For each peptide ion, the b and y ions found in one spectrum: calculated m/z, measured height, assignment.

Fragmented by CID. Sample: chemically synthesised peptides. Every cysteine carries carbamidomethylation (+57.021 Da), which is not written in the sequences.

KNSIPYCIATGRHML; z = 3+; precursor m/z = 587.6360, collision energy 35
<pre>
  165.592 <0.1%> (b3++)
  222.134 <0.5%> (b4++)
  243.145 <10.5%> (b2)
  263.142 <4.6%> (y2)
  307.166 <1.3%> (y5++)
  330.177 <3.7%> (b3)
  352.192 <2.9%> (b6++)
  357.689 <7.8%> (y6++)
  393.208 <11.2%> (y7++)
  400.201 <4.8%> (y3)
  432.208 <8.4%> (b7++)
  443.261 <14.6%> (b4)
  449.750 <6.6%> (y8++)
  488.750 <5.1%> (b8++)
  524.268 <7.4%> (b9++)
  529.765 <50.8%> (y9++)
  540.314 <6.8%> (b5)
  556.302 <15.3%> (y4)
  603.303 <12.1%> (b11++)
  611.297 <4.4%> (y10++)
  613.324 <20.4%> (y5)
  659.823 <61.6%> (y11++)
  681.353 <8.5%> (b12++)
  703.377 <13.9%> (b6)
  714.372 <37.9%> (y6)
  716.365 <16.8%> (y12++)
  749.883 <58.9%> (b13++)
  759.881 <100.0%> (y13++)
  785.409 <40.9%> (y7)
  815.403 <28.2%> (b14++)
  816.903 <85.6%> (y14++)
  863.408 <11.4%> (b7)
  898.493 <12.7%> (y8)
  976.492 <5.2%> (b8)
  1047.529 <5.5%> (b9)
  1058.523 <2.0%> (y9)
  1148.577 <0.4%> (b10)
  1221.587 <0.3%> (y10)
  1318.640 <4.0%> (y11)
  1361.699 <0.1%> (b12)
</pre>

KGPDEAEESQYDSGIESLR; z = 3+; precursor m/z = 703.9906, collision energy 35
<pre>
  264.127 <0.1%> (b5++)
  283.176 <0.4%> (b3)
  288.203 <7.2%> (y2)
  309.184 <2.2%> (y5++)
  364.167 <1.8%> (b7++)
  375.235 <36.9%> (y3)
  381.211 <4.0%> (y7++)
  398.203 <2.8%> (b4)
  428.688 <7.2%> (b8++)
  438.725 <3.1%> (y8++)
  472.204 <13.2%> (b9++)
  504.278 <100.0%> (y4)
  520.256 <34.2%> (y9++)
  527.246 <29.3%> (b5)
  536.233 <34.8%> (b10++)
  584.286 <10.4%> (y10++)
  598.283 <9.0%> (b6)
  617.362 <94.3%> (y5)
  617.765 <94.3%> (b11++)
  627.802 <9.4%> (y11++)
  674.383 <67.5%> (y6)
  675.278 <79.5%> (b12++)
  692.323 <55.3%> (y12++)
  718.794 <37.2%> (b13++)
  727.326 <17.2%> (b7)
  747.305 <34.4%> (b14++)
  756.844 <1.8%> (y13++)
  761.415 <59.4%> (y7)
  792.363 <1.3%> (y14++)
  803.847 <72.0%> (b15++)
  856.368 <34.8%> (b8)
  868.368 <58.9%> (b16++)
  876.442 <94.4%> (y8)
  911.884 <22.8%> (b17++)
  914.398 <0.9%> (y16++)
  943.400 <15.2%> (b9)
  968.426 <21.4%> (b18++)
  991.435 <2.0%> (y18++)
  1039.505 <58.1%> (y9)
  1071.459 <43.9%> (b10)
  1167.564 <2.5%> (y10)
  1234.522 <6.8%> (b11)
  1254.596 <0.6%> (y11)
  1349.549 <2.7%> (b12)
  1383.639 <0.1%> (y12)
  1436.581 <0.1%> (b13)
  1493.603 <0.9%> (b14)
  1512.681 <0.1%> (y13)
</pre>

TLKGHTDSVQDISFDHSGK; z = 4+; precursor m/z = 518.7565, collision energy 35
<pre>
  147.113 <0.1%> (y1)
  172.121 <0.1%> (b3++)
  181.756 <0.1%> (y5+++)
  204.134 <0.6%> (y2)
  213.459 <0.1%> (b6+++)
  214.616 <5.5%> (y4++)
  215.139 <5.5%> (b2)
  259.789 <0.2%> (y7+++)
  269.161 <0.9%> (b5++)
  272.130 <1.0%> (y5++)
  280.812 <0.8%> (b8+++)
  291.166 <4.2%> (y3)
  297.484 <0.3%> (y8+++)
  313.835 <0.3%> (b9+++)
  319.685 <4.1%> (b6++)
  335.826 <0.3%> (y9+++)
  343.234 <0.6%> (b3)
  345.664 <7.4%> (y6++)
  377.198 <6.8%> (b7++)
  378.512 <0.6%> (y10+++)
  389.180 <24.3%> (y7++)
  394.863 <2.5%> (b11+++)
  400.255 <0.8%> (b4)
  411.535 <2.9%> (y11+++)
  420.714 <1.9%> (b8++)
  428.225 <3.9%> (y4)
  432.558 <0.8%> (b12+++)
  440.546 <0.6%> (y12+++)
  445.722 <48.6%> (y8++)
  461.569 <20.7%> (b13+++)
  470.248 <10.3%> (b9++)
  478.888 <3.5%> (y13+++)
  503.235 <13.0%> (y9++)
  512.571 <3.3%> (y14+++)
  534.278 <7.2%> (b10++)
  537.314 <6.5%> (b5)
  543.252 <9.2%> (y5)
  548.934 <0.7%> (b15+++)
  567.265 <3.8%> (y10++)
  577.264 <1.8%> (y16+++)
  591.791 <100.0%> (b11++)
  594.620 <2.1%> (b16+++)
  616.799 <2.8%> (y11++)
  619.962 <18.5%> (y17+++)
  623.631 <1.0%> (b17+++)
  638.362 <0.8%> (b6)
  642.638 <2.7%> (b18+++)
  648.333 <9.1%> (b12++)
  657.657 <3.2%> (y18+++)
  660.315 <12.2%> (y12++)
  690.321 <17.0%> (y6)
  691.849 <10.0%> (b13++)
  717.828 <5.5%> (y13++)
  753.389 <1.2%> (b7)
  765.383 <0.3%> (b14++)
  768.352 <3.5%> (y14++)
  777.353 <49.0%> (y7)
  822.897 <2.4%> (b15++)
  836.882 <0.8%> (y15++)
  840.421 <1.5%> (b8)
  865.392 <0.8%> (y16++)
  890.437 <1.8%> (y8)
  891.426 <0.9%> (b16++)
  939.489 <1.8%> (b9)
  1005.464 <2.2%> (y9)
  1067.548 <0.2%> (b10)
  1133.522 <0.3%> (y10)
  1182.575 <0.5%> (b11)
  1295.659 <0.1%> (b12)
</pre>

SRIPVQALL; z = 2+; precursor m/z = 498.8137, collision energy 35
<pre>
  244.140 <0.8%> (b2)
  245.186 <2.8%> (y2)
  277.176 <0.1%> (b5++)
  316.223 <1.6%> (y3)
  341.206 <0.3%> (b6++)
  357.224 <2.6%> (b3)
  376.724 <23.6%> (b7++)
  433.266 <100.0%> (b8++)
  444.282 <1.4%> (y4)
  454.277 <0.6%> (b4)
  455.298 <0.3%> (y8++)
  543.350 <0.1%> (y5)
  553.346 <2.1%> (b5)
  640.403 <2.4%> (y6)
  681.404 <4.2%> (b6)
  752.441 <12.3%> (b7)
  753.487 <5.6%> (y7)
  865.525 <5.1%> (b8)
  909.588 <0.1%> (y8)
</pre>

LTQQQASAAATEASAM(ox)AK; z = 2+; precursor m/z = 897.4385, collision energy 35
<pre>
  343.198 <2.5%> (b3)
  365.185 <7.9%> (y3)
  436.222 <10.1%> (y4)
  448.213 <0.8%> (y9++)
  471.256 <7.0%> (b4)
  519.250 <0.6%> (y11++)
  523.254 <22.9%> (y5)
  562.766 <0.6%> (y12++)
  594.292 <27.2%> (y6)
  598.285 <0.6%> (y13++)
  599.315 <15.5%> (b5)
  662.314 <1.3%> (y14++)
  670.352 <21.1%> (b6)
  723.334 <30.7%> (y7)
  726.343 <6.1%> (y15++)
  757.384 <9.1%> (b7)
  790.373 <17.3%> (y16++)
  824.382 <69.1%> (y8)
  828.421 <24.4%> (b8)
  840.896 <5.5%> (y17++)
  895.419 <0.3%> (y9)
  899.458 <0.9%> (b9)
  966.456 <99.6%> (y10)
  970.495 <24.9%> (b10)
  1037.493 <52.1%> (y11)
  1071.543 <10.0%> (b11)
  1124.525 <100.0%> (y12)
  1195.562 <76.3%> (y13)
  1200.585 <8.5%> (b12)
  1271.623 <12.5%> (b13)
  1323.621 <31.6%> (y14)
  1358.655 <5.0%> (b14)
  1429.692 <4.6%> (b15)
  1451.679 <14.7%> (y15)
  1576.727 <5.9%> (b16)
  1579.738 <0.4%> (y16)
  1647.764 <3.5%> (b17)
</pre>

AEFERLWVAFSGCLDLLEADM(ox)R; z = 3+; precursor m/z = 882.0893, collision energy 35
<pre>
  317.153 <0.1%> (b5++)
  319.134 <0.3%> (y5++)
  322.154 <13.6%> (y2)
  348.155 <0.7%> (b3)
  375.676 <0.2%> (y6++)
  437.181 <23.0%> (y3)
  466.735 <2.3%> (b7++)
  477.198 <1.2%> (b4)
  508.218 <37.6%> (y4)
  516.269 <1.6%> (b8++)
  546.274 <3.8%> (y9++)
  551.788 <2.2%> (b9++)
  625.322 <6.2%> (b10++)
  626.289 <9.0%> (y10++)
  633.299 <3.1%> (b5)
  637.261 <99.9%> (y5)
  654.800 <6.3%> (y11++)
  668.838 <6.2%> (b11++)
  697.349 <4.1%> (b12++)
  698.316 <9.3%> (y12++)
  746.383 <6.2%> (b6)
  750.345 <51.9%> (y6)
  771.850 <12.6%> (y13++)
  777.364 <18.0%> (b13++)
  807.369 <33.9%> (y14++)
  833.906 <28.4%> (b14++)
  856.903 <23.2%> (y15++)
  863.429 <29.4%> (y7)
  891.419 <6.8%> (b15++)
  932.462 <26.3%> (b7)
  947.961 <61.0%> (b16++)
  949.942 <3.7%> (y16++)
  978.456 <51.6%> (y8)
  1004.503 <100.0%> (b17++)
  1006.484 <3.0%> (y17++)
  1031.531 <49.8%> (b8)
  1069.025 <66.4%> (b18++)
  1084.535 <1.8%> (y18++)
  1091.540 <16.1%> (y9)
  1102.568 <23.5%> (b9)
  1104.543 <44.5%> (b19++)
  1162.057 <18.3%> (b20++)
  1222.590 <3.7%> (y20++)
  1235.574 <8.6%> (b21++)
  1249.636 <25.8%> (b10)
  1251.571 <11.8%> (y10)
  1287.112 <1.7%> (y21++)
  1308.592 <12.0%> (y11)
  1336.668 <7.3%> (b11)
  1393.690 <4.3%> (b12)
  1395.624 <11.4%> (y12)
  1542.693 <4.4%> (y13)
  1553.721 <1.8%> (b13)
  1613.730 <1.0%> (y14)
  1666.805 <1.0%> (b14)
  1712.798 <0.2%> (y15)
  1781.832 <0.1%> (b15)
  1894.916 <0.4%> (b16)
</pre>

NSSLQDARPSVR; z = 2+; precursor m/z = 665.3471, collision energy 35
<pre>
  202.082 <3.9%> (b2)
  274.187 <3.2%> (y2)
  289.114 <2.2%> (b3)
  343.209 <87.5%> (y6++)
  361.219 <1.8%> (y3)
  400.722 <3.3%> (y7++)
  402.198 <5.4%> (b4)
  436.715 <0.9%> (b8++)
  458.272 <77.1%> (y4)
  464.752 <2.6%> (y8++)
  521.294 <4.6%> (y9++)
  530.257 <6.9%> (b5)
  564.810 <14.4%> (y10++)
  608.326 <7.1%> (y11++)
  614.373 <4.6%> (y5)
  645.284 <31.6%> (b6)
  685.410 <100.0%> (y6)
  716.321 <1.1%> (b7)
  800.437 <4.5%> (y7)
  872.422 <41.2%> (b8)
  928.496 <2.2%> (y8)
  969.475 <0.9%> (b9)
  1041.580 <1.3%> (y9)
  1056.507 <2.6%> (b10)
  1128.612 <4.9%> (y10)
  1155.575 <25.3%> (b11)
</pre>

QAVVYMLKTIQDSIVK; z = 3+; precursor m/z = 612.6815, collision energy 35
<pre>
  200.103 <2.3%> (b2)
  246.181 <2.3%> (y2)
  281.166 <2.0%> (y5++)
  299.171 <2.1%> (b3)
  345.195 <0.7%> (y6++)
  359.265 <1.6%> (y3)
  398.240 <1.3%> (b4)
  401.737 <3.7%> (y7++)
  446.297 <7.4%> (y4)
  452.261 <4.6%> (y8++)
  467.265 <2.0%> (b8++)
  516.308 <19.9%> (y9++)
  517.789 <10.5%> (b9++)
  561.303 <7.6%> (b5)
  561.324 <7.6%> (y5)
  572.850 <17.3%> (y10++)
  638.360 <38.5%> (b11++)
  638.371 <38.5%> (y11++)
  689.383 <17.7%> (y6)
  692.344 <1.7%> (b6)
  695.874 <3.6%> (b12++)
  719.902 <100.0%> (y12++)
  739.390 <0.8%> (b13++)
  769.437 <32.5%> (y13++)
  802.467 <5.1%> (y7)
  805.428 <8.8%> (b7)
  818.971 <25.2%> (y14++)
  845.466 <5.3%> (b15++)
  854.489 <6.6%> (y15++)
  903.515 <7.7%> (y8)
  933.523 <0.3%> (b8)
  1031.609 <0.4%> (y9)
  1034.570 <0.2%> (b9)
  1144.694 <0.2%> (y10)
  1147.654 <0.2%> (b10)
  1275.713 <0.4%> (b11)
  1275.734 <0.4%> (y11)
</pre>

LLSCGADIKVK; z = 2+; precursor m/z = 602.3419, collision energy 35
<pre>
  227.175 <14.9%> (b2)
  246.181 <7.4%> (y2)
  314.207 <6.5%> (b3)
  337.216 <0.5%> (y6++)
  374.276 <10.8%> (y3)
  445.742 <9.2%> (y8++)
  474.238 <13.0%> (b4)
  487.360 <42.6%> (y4)
  489.258 <100.0%> (y9++)
  529.289 <5.6%> (b10++)
  531.260 <3.8%> (b5)
  545.800 <34.1%> (y10++)
  673.424 <8.9%> (y6)
  717.324 <24.3%> (b7)
  730.446 <34.7%> (y7)
  830.408 <9.1%> (b8)
  890.476 <24.3%> (y8)
  958.503 <5.7%> (b9)
  977.508 <93.9%> (y9)
  1057.571 <24.0%> (b10)
  1090.593 <2.5%> (y10)
</pre>

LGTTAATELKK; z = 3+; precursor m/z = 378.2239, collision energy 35
<pre>
  147.113 <1.3%> (y1)
  171.113 <6.3%> (b2)
  194.650 <1.9%> (y3++)
  259.171 <0.5%> (y4++)
  272.160 <1.4%> (b3)
  275.208 <0.6%> (y2)
  309.695 <6.1%> (y5++)
  345.213 <2.4%> (y6++)
  380.732 <1.4%> (y7++)
  388.292 <2.3%> (y3)
  431.256 <12.7%> (y8++)
  444.245 <0.9%> (b5)
  481.779 <53.4%> (y9++)
  493.779 <2.0%> (b10++)
  510.290 <100.0%> (y10++)
  515.282 <0.7%> (b6)
  517.334 <2.3%> (y4)
  616.330 <0.2%> (b7)
  618.382 <2.0%> (y5)
  689.419 <1.1%> (y6)
  745.373 <0.3%> (b8)
  760.456 <1.2%> (y7)
  858.457 <0.2%> (b9)
  861.504 <0.2%> (y8)
</pre>

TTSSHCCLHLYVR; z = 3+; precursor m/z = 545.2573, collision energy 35
<pre>
  175.119 <5.6%> (y1)
  203.103 <4.7%> (b2)
  219.129 <0.5%> (y3++)
  274.187 <1.9%> (y2)
  290.135 <0.3%> (b3)
  344.200 <5.1%> (y5++)
  377.167 <1.2%> (b4)
  400.742 <2.4%> (y6++)
  437.251 <14.0%> (y3)
  474.189 <3.9%> (b8++)
  480.758 <5.7%> (y7++)
  514.226 <15.3%> (b5)
  550.335 <8.1%> (y4)
  560.773 <14.3%> (y8++)
  599.261 <5.2%> (b10++)
  629.303 <25.3%> (y9++)
  672.819 <24.6%> (y10++)
  674.256 <4.1%> (b6)
  680.792 <2.6%> (b11++)
  687.394 <10.1%> (y5)
  716.335 <100.0%> (y11++)
  730.326 <3.7%> (b12++)
  766.858 <4.2%> (y12++)
  800.478 <1.5%> (y6)
  834.287 <1.6%> (b7)
  947.371 <2.7%> (b8)
  960.508 <3.7%> (y7)
  1084.430 <0.2%> (b9)
  1120.539 <1.8%> (y8)
  1257.598 <0.5%> (y9)
  1532.710 <0.3%> (y12)
</pre>